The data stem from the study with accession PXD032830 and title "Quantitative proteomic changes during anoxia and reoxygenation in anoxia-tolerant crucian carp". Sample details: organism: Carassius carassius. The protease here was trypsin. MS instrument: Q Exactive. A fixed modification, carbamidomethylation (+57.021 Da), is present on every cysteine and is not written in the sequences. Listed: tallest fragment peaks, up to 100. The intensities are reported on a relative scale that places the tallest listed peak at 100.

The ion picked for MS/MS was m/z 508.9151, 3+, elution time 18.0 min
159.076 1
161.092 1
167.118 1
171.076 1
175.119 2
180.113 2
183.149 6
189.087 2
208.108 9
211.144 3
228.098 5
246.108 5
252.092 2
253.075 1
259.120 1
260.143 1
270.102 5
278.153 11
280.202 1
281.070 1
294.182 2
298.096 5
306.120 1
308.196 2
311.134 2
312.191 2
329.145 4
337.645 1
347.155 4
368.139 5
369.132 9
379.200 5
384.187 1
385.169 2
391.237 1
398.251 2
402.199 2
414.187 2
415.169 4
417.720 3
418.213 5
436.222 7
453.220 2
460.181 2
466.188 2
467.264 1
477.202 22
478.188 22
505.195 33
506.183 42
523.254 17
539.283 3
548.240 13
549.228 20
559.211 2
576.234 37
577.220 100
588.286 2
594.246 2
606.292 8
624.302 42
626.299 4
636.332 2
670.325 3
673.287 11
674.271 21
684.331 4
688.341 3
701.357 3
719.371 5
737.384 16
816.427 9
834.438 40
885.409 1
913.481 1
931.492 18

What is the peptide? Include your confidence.
QPCHAPPLTSGTMK - near certain

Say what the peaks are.
GT internal (159.076), TS-CO internal (161.092), TS-H2O internal (171.076), PL-CO internal (183.149), TS internal (189.087), b2-H2O (208.108), PL internal (211.144), TSG-H2O internal (228.098), TSG internal (246.108), y2-H2O (260.143), CH-CO internal (270.102), y2 (278.153), PLT-H2O internal (294.182), CH internal (298.096), PPL internal (308.196), PLT internal (312.191), TSGT internal (347.155), b3-H2O (368.139), CHA internal (369.132), y3 (379.200), y8 2+ (417.720), y4-H2O (418.213), y4 (436.222), PCHA internal (466.188), b4-H2O (505.195), b4-NH3 (506.183), y5 (523.254), b5-H2O (576.234), b5-NH3 (577.220), b5 (594.246), y6-H2O (606.292), y6 (624.302), b6-H2O (673.287), b6-NH3 (674.271), y7-H2O (719.371), y7 (737.384), y8-H2O (816.427), y8 (834.438), y9-H2O (913.481), y9 (931.492)

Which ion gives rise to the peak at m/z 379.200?
m/z: 379.200 | Ion: y3 | Description: the last 3 residues (TMK), charge 1+

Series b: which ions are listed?
b5.

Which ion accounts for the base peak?
You are looking at b5-NH3 at m/z 577.220, which corresponds to the first 5 residues (QPCHA), charge 1+ after loss of ammonia.